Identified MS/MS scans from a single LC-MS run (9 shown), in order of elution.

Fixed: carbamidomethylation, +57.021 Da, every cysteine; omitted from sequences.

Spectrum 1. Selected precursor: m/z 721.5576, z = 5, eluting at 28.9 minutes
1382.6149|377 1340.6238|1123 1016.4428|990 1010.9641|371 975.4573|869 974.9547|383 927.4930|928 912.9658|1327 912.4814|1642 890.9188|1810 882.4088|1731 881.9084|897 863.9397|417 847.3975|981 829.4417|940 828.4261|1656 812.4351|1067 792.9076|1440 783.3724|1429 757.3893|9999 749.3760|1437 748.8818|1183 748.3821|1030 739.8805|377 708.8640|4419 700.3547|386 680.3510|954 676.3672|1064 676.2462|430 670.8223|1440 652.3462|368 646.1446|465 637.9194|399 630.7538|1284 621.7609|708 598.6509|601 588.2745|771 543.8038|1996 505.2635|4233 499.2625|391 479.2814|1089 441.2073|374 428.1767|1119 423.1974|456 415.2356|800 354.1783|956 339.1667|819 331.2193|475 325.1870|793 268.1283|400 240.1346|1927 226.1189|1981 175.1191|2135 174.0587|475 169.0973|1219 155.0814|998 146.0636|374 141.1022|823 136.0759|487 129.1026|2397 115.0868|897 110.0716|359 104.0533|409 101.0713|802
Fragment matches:
ion	m/z
y1 +R	175.1191
y2 +R	331.2193
y7++	415.2356
y8++ +K	479.2814
y9++ +E	543.8038
y12++ +GTD	680.3510
y13++ +G	708.8640
y14++ +P	757.3893
y14+++	505.2635
y15++ +A	792.9076
y16++ +A	828.4261
y17++ +A	863.9397
y18++ +P	912.4814
b1 +[+42.0106]-M	174.0587
b9	1016.4428
b12 +PVQ	1340.6238
b12++	670.8223
b14++ +PQ	783.3724
b15++ +Q	847.3975
b16++ +S	890.9188
b18++ +PA	974.9547
y7-NH3	812.4351
y13-NH3++	700.3547
y14-H2O++	748.3821
y14-NH3++	748.8818
b16-H2O++	881.9084
b16-NH3++	882.4088
a1	146.0636
AP-CO internal	141.1022
PG internal	155.0814
AP internal	169.0973
QP internal	226.1189
PAA internal	240.1346
PVQ internal	325.1870
QPQ internal	354.1783
PGGTD internal	428.1767
PQQS internal	441.2073
immonium Q	101.0713
immonium M	104.0533
b18++ 13C	975.4573
Hits:
1) [+42.0106]-MEEGGRDKAPVQPQQSPAAAPGGTDEKPSGKERR 0.99
Modified residues: acetylation on the N-terminus; Molecular formula: C148H243N49O54S; Calculated monoisotopic mass: 3602.7496 Da; Error: +0.6 ppm; Observed mass: 3602.752 Da

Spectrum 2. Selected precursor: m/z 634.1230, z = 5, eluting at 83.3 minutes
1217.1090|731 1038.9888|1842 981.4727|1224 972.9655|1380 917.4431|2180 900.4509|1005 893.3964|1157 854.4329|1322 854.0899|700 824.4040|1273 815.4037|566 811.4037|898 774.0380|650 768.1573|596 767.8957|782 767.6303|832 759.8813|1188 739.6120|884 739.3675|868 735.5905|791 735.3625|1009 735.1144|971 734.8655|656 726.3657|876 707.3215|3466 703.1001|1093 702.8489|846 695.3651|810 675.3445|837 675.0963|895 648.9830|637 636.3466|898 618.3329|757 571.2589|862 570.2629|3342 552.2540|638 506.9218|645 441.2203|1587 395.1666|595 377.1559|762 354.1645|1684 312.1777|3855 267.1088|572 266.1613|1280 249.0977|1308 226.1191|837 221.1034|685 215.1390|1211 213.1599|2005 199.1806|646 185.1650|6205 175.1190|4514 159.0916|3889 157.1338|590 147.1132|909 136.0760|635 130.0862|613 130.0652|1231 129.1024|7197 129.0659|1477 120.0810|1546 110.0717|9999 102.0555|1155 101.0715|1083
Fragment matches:
ion	m/z
y1 +R	175.1190
y2 +H	312.1777
y3 +E	441.2203
y4 +E	570.2629
y5 +H	707.3215
y5++	354.1645
y6 +W	893.3964
y10++	695.3651
y11++ +E	759.8813
y11+++	506.9218
y12++ +E	824.4040
y13++ +W	917.4431
y14++ +Q	981.4727
y15++ +D	1038.9888
y18+++ +LNK	811.4037
y19+++ +K	854.0899
b2 +VL	213.1599
y4-H2O	552.2540
y12-H2O++	815.4037
y14-NH3++	972.9655
a2	185.1650
HE-H2O internal	249.0977
HK internal	266.1613
HE internal	267.1088
EQH-H2O internal	377.1559
EQH internal	395.1666
immonium Q	101.0715
immonium E	102.0555
immonium H	110.0717
immonium W	159.0916
Hits:
1) VLEQHKLNKDQWEERIQVWHEEHR 0.99
Modified residues: none; Molecular formula: C140H212N44O41; Calculated monoisotopic mass: 3165.5857 Da; Error: -2.2 ppm; Observed mass: 3165.579 Da

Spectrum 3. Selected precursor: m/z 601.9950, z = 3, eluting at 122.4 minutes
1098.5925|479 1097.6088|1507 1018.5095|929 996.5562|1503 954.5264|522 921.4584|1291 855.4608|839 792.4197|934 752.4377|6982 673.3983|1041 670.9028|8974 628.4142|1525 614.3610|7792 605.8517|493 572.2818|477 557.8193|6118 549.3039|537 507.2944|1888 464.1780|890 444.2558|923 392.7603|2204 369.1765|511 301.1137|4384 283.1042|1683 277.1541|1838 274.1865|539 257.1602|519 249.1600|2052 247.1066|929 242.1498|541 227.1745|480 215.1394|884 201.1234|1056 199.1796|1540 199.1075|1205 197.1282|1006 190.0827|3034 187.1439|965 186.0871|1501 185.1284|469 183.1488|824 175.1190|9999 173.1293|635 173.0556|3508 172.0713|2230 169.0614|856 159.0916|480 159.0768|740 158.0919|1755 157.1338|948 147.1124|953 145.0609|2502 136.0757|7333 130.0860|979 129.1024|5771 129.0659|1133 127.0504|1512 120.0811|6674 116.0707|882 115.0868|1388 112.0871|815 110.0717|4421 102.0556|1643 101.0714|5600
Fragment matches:
ion	m/z
y1 +R	175.1190
y2 +V	274.1865
y6	628.4142
y7++ +R	392.7603
y10++ +GGD	507.2944
y11++ +T	557.8193
y12++ +L	614.3610
y13++ +L	670.9028
y14++ +Y	752.4377
b2 +DG	173.0556
b3 +Q	301.1137
b4 +Y	464.1780
y1-NH3	158.0919
y2-NH3	257.1602
y10-NH3	996.5562
y11-NH3	1097.6088
y11-NH3++	549.3039
y12-NH3++	605.8517
b3-H2O	283.1042
a2	145.0609
TG internal	159.0768
GQ internal	186.0871
LT-CO internal	187.1439
LT-H2O internal	197.1282
LL-CO internal	199.1796
LT internal	215.1394
LL internal	227.1745
YL-CO internal	249.1600
YL internal	277.1541
immonium Q	101.0714
immonium R-NH3	112.0871
immonium Y	136.0757
Hits:
1) DGQYLLTGGDRGVVVVR 0.99
Modified residues: none; Molecular formula: C78H130N24O25; Calculated monoisotopic mass: 1802.9639 Da; Error: -0.4 ppm; Observed mass: 1802.963 Da

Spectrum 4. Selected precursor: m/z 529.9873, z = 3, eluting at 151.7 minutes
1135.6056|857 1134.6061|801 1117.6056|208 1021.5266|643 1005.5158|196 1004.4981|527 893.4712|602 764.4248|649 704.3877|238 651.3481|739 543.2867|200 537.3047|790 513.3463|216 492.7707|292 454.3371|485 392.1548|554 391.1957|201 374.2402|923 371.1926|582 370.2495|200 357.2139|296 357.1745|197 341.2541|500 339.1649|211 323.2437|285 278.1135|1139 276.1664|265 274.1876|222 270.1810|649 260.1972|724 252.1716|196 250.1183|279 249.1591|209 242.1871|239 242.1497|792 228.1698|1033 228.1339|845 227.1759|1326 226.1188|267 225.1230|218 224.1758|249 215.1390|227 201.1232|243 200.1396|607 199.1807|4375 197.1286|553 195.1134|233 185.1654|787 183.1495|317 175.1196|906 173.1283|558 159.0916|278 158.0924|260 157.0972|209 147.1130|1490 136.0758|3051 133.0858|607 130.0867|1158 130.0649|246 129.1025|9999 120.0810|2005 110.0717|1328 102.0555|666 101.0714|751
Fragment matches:
ion	m/z
y1 +K	147.1130
y2 +L	260.1972
y3 +N	374.2402
y4 +Y	537.3047
y5 +N	651.3481
y6 +L	764.4248
y7 +E	893.4712
y8 +Q	1021.5266
y9 +L	1134.6061
b2 +LL	227.1759
b4 +VK	454.3371
y1-H2O	129.1025
y1-NH3	130.0867
y2-H2O	242.1871
y3-NH3	357.2139
y8-NH3	1004.4981
y9-NH3	1117.6056
a2	199.1807
ELN-H2O internal	339.1649
LVK internal	341.2541
ELN internal	357.1745
LQE internal	371.1926
LNY internal	391.1957
NYN internal	392.1548
immonium Q	101.0714
immonium E	102.0555
immonium Y	136.0758
y9 13C	1135.6056
Hits:
1) LLVKLQELNYNLK 0.99
Modified residues: none; Molecular formula: C74H126N18O20; Calculated monoisotopic mass: 1586.9396 Da; Error: +0.3 ppm; Observed mass: 1586.940 Da

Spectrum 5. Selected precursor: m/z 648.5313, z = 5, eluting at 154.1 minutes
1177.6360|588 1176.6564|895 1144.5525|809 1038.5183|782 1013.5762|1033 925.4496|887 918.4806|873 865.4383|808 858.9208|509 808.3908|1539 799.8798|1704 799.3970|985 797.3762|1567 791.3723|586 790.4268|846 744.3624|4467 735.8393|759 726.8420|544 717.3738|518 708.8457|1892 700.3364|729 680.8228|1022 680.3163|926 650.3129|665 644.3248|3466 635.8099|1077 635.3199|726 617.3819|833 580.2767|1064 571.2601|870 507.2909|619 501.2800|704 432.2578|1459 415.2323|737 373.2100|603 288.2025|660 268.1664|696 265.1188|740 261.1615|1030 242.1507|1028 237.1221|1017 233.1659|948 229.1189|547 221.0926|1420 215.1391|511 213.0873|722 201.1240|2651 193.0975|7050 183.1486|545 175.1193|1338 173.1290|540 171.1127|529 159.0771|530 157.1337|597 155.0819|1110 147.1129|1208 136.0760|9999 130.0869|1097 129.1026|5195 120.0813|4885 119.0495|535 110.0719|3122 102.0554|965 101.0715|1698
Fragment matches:
ion	m/z
y1 +K	147.1129
y3 +RE	432.2578
y8++	501.2800
y12++	644.3248
y13++ +E	708.8457
y14++ +A	744.3624
y15++ +Q	808.3908
y19++	1038.5183
y21++ +PD	1144.5525
b2 +GY	221.0926
y1-H2O	129.1026
y1-NH3	130.0869
y3-NH3	415.2323
y12-H2O++	635.3199
y12-NH3++	635.8099
y13-NH3++	700.3364
y15-H2O++	799.3970
y15-NH3++	799.8798
a2	193.0975
PG internal	155.0819
GL internal	171.1127
DL-CO internal	201.1240
PD internal	213.0873
DL internal	229.1189
LQ internal	242.1507
PGL internal	268.1664
PGLLVH internal	617.3819
immonium Q	101.0715
immonium E	102.0554
immonium H	110.0719
immonium Y	136.0760
Hits:
1) GYNPGLLVHPDLAYLQAEGGGDRQLGDREK 0.90
Modified residues: none; Molecular formula: C141H220N42O46; Calculated monoisotopic mass: 3237.6167 Da; Error: +1.1 ppm; Observed mass: 3237.620 Da

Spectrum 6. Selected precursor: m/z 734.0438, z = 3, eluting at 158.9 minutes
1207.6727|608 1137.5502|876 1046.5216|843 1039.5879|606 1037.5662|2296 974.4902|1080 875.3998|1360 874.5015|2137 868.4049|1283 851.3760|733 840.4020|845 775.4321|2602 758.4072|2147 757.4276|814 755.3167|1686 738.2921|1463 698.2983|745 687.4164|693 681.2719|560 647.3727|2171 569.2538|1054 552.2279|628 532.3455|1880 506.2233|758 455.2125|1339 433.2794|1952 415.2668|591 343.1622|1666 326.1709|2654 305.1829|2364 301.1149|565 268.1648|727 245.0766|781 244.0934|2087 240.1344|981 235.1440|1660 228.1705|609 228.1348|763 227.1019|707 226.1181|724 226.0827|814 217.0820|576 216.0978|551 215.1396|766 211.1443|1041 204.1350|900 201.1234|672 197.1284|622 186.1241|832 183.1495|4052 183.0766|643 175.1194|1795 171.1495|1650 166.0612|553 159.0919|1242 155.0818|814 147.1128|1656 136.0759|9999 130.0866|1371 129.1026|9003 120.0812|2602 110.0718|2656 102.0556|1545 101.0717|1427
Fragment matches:
ion	m/z
y1 +K	147.1128
y2 +G	204.1350
y3 +T	305.1829
y4 +K	433.2794
y5 +V	532.3455
y6 +D	647.3727
y7 +Q	775.4321
y8 +V	874.5015
y9 +Y	1037.5662
y11 +GI	1207.6727
b2 +[-17.0265]-QA	183.0766
y1-H2O	129.1026
y1-NH3	130.0866
y2-H2O	186.1241
y4-H2O	415.2668
y7-H2O	757.4276
y7-NH3	758.4072
a2	155.0818
a3	268.1648
NEG internal	301.1149
PLD internal	326.1709
VQD internal	343.1622
PLDE internal	455.2125
YVQD internal	506.2233
PLDEN internal	569.2538
PLDENE internal	698.2983
immonium Q	101.0717
immonium E	102.0556
immonium Y	136.0759
Hits:
1) [-17.0265]-QAIPLDENEGIYVQDVKTGK 0.99
Modified residues: cyclisation to pyroglutamate on the N-terminus; Molecular formula: C97H154N24O34; Calculated monoisotopic mass: 2199.1059 Da; Error: +1.7 ppm; Observed mass: 2199.110 Da

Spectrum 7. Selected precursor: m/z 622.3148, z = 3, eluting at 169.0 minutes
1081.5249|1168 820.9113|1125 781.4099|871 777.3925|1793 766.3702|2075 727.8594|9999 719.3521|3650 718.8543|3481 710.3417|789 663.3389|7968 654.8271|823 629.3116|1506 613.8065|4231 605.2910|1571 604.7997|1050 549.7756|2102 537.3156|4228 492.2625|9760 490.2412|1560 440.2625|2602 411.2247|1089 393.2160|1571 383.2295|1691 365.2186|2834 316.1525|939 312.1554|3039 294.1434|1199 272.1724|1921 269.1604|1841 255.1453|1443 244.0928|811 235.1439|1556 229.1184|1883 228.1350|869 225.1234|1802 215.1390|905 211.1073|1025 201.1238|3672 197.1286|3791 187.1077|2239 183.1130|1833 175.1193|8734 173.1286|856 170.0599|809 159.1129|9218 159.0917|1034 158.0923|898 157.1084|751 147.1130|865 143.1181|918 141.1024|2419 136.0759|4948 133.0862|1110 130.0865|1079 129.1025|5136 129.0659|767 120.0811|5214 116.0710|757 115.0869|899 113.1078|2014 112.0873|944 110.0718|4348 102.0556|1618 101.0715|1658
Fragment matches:
ion	m/z
y1 +R	175.1193
y3 +WE	490.2412
y7++	492.2625
y8++ +D	549.7756
y9++ +Q	613.8065
y10++ +V	663.3389
y11++ +E	727.8594
y12++ +V	777.3925
y13++ +S	820.9113
b2 +[-17.0265]-QL	225.1234
b3 +S	312.1554
b4 +V	411.2247
y1-H2O	157.1084
y1-NH3	158.0923
y4-NH3	629.3116
y5-NH3	766.3702
y8-NH3	1081.5249
y9-H2O++	604.7997
y9-NH3++	605.2910
y10-NH3++	654.8271
y11-H2O++	718.8543
y11-NH3++	719.3521
b3-H2O	294.1434
b4-H2O	393.2160
a2	197.1286
a4	383.2295
SV-CO internal	159.1129
LS-CO internal	173.1286
LS-H2O internal	183.1130
SV internal	187.1077
LS internal	201.1238
VE-H2O internal	211.1073
VQ internal	228.1350
VE internal	229.1184
QD internal	244.0928
SVE internal	316.1525
immonium Q	101.0715
immonium E	102.0556
immonium H	110.0718
immonium R-NH3	112.0873
immonium W	159.0917
Hits:
1) [-17.0265]-QLSVEVQDSIHRWER 0.99
Modified residues: cyclisation to pyroglutamate on the N-terminus; Molecular formula: C81H125N25O26; Calculated monoisotopic mass: 1863.9228 Da; Error: -0.1 ppm; Observed mass: 1863.923 Da

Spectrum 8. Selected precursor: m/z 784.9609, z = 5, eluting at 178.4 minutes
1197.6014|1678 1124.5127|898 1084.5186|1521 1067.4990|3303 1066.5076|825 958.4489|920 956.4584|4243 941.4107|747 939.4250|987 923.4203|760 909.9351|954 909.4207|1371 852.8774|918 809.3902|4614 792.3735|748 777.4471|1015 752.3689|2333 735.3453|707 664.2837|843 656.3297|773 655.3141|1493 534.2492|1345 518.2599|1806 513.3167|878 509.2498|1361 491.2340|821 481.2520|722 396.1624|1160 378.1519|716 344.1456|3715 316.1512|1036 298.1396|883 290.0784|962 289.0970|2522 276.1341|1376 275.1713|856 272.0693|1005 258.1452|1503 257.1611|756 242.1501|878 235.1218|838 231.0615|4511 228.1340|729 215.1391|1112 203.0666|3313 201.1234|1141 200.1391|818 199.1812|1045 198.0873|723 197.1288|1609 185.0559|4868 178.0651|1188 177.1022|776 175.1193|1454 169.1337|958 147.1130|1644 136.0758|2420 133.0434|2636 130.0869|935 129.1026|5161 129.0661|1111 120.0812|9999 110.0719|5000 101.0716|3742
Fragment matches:
ion	m/z
y1 +K	147.1130
y2 +Q	275.1713
y4 +NE	518.2599
y5 +H	655.3141
y6 +P	752.3689
y7 +G	809.3902
y8 +F	956.4584
y9 +Q	1084.5186
y10 +I	1197.6014
y15++	909.4207
b2 +DD	231.0615
b3 +I	344.1456
b14+++	509.2498
y1-H2O	129.1026
y1-NH3	130.0869
y2-H2O	257.1611
y2-NH3	258.1452
y6-NH3	735.3453
y8-NH3	939.4250
y9-H2O	1066.5076
y9-NH3	1067.4990
y9-NH3++	534.2492
a2	203.0666
a3	316.1512
AG internal	129.0661
PV-CO internal	169.1337
PV internal	197.1288
KA internal	200.1391
LN internal	228.1340
QI internal	242.1501
CE-H2O internal	272.0693
FQ internal	276.1341
QC internal	289.0970
CE internal	290.0784
NGSH internal	396.1624
immonium Q	101.0716
immonium H	110.0719
immonium F	120.0812
immonium C(cam)	133.0434
Hits:
1) DDILNGSHPVSFDKACEFAGFQCQIQFGPHNEQK 0.90
Modified residues: only the fixed ones; Molecular formula: C171H250N48O55S2; Calculated monoisotopic mass: 3919.7683 Da; Error: -0.0 ppm; Observed mass: 3919.768 Da

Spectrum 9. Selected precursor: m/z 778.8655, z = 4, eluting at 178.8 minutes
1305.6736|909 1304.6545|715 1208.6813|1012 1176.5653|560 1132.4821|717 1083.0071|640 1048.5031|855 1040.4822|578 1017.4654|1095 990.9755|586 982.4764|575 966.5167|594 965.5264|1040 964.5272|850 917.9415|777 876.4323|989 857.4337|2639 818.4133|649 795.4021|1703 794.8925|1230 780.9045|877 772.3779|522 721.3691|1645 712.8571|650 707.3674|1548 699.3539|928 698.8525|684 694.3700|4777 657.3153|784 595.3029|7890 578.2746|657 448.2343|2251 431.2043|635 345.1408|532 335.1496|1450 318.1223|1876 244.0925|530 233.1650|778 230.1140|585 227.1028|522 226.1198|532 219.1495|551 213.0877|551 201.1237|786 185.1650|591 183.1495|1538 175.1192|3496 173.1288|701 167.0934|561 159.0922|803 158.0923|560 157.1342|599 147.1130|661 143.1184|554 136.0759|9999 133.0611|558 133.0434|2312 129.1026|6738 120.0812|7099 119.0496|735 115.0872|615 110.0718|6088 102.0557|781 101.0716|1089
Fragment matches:
ion	m/z
y1 +R	175.1192
y2 +C	335.1496
y3 +L	448.2343
y4 +F	595.3029
y5 +V	694.3700
y6 +Y	857.4337
y7 +C	1017.4654
y8 +D	1132.4821
b11	1304.6545
b12++ +H	721.3691
b13++ +F	794.8925
b14++ +Y	876.4323
b16++ +TQ	990.9755
b17++ +D	1048.5031
y1-NH3	158.0923
y2-NH3	318.1223
y3-NH3	431.2043
y4-NH3	578.2746
b12-NH3++	712.8571
b15-H2O++	917.9415
b16-NH3++	982.4764
PE internal	227.1028
TQ internal	230.1140
QD internal	244.0925
TQD internal	345.1408
immonium Q	101.0716
immonium E	102.0557
immonium H	110.0718
immonium F	120.0812
immonium C(cam)	133.0434
immonium Y	136.0759
Hits:
1) KFARLPEEEFGHFYTQDCYVFLCR 0.99
Modified residues: only the fixed ones; Molecular formula: C143H202N36O39S2; Calculated monoisotopic mass: 3111.4371 Da; Error: -1.4 ppm; Observed mass: 3111.433 Da

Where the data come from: Sampled organism(s): Homo sapiens. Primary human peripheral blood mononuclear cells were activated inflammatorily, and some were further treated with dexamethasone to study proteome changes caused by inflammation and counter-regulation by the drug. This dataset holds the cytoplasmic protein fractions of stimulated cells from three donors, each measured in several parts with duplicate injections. Sample details: material: peripheral blood mononuclear cells; treatment: inflammatory stimulation; extract: cytoplasmic protein fraction; method: Q Exactive, shotgun LC-MS/MS. Enzyme used for proteolysis: trypsin. Dissociation method: HCD.